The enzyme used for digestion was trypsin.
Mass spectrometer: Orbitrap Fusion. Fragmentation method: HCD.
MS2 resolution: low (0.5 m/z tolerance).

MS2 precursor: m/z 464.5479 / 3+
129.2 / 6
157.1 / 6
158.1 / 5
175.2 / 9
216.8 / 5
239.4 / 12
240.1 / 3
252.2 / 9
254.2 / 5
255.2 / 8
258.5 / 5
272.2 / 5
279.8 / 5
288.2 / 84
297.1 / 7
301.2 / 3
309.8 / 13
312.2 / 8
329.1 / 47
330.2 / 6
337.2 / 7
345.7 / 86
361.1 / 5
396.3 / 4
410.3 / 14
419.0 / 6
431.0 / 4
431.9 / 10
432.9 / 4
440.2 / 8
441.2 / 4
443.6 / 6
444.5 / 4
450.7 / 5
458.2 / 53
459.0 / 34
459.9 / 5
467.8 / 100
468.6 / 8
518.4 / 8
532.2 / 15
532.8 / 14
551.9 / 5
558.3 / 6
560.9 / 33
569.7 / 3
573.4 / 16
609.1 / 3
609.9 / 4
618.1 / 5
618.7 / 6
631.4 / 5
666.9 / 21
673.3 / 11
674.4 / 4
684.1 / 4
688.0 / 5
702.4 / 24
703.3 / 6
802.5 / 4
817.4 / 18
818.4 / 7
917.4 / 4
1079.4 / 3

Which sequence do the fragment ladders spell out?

The precursor at m/z 464.5479, charge 3+, has a neutral mass of 1390.622 Da.

From the C-terminus, the y series, with water plus one proton (19.018) as its origin:
y1 175.2: +156.2 = R
y2 272.2: +97.0 = P
y3 329.1: +56.9 = G
y4 458.2: +129.1 = E
y5 573.4: +115.2 = D
y6 702.4: +129.0 = E
y7 817.4: +115.0 = D
y9 1079.4: +262.0 = a gap that could be D + F, or D + M(+15.99), or M + M, or V + Y
From the final y ion to the whole peptide (MH+): 312.2 = possibly R + R

So far the sequence reads [gap 312.2][gap 262.0]DEDEGPR, with masses in place of the unread parts.

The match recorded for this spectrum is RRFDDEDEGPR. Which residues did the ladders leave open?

RR accounts for the 312.2 gap (calc. 312.202).
FD accounts for the 262.0 gap (calc. 262.095).
The whole peptide comes to 1390.623 Da, against 1390.622 measured.

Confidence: secure
Peak assignments:
129.2	a1
175.2	y1
254.2	y2-H2O
255.2	y2-NH3
272.2	y2
288.2	b4^2
329.1	y3
345.7	b5^2
410.3	b6^2
458.2	y4
467.8	b7^2
532.2	b8^2
558.3	b4-NH3
560.9	b9^2
573.4	y5
673.3	b5-NH3
674.4	b5-NH3 isotope
702.4	y6
703.3	y6 isotope
817.4	y7
818.4	y7 isotope
917.4	b7-NH3
1079.4	y9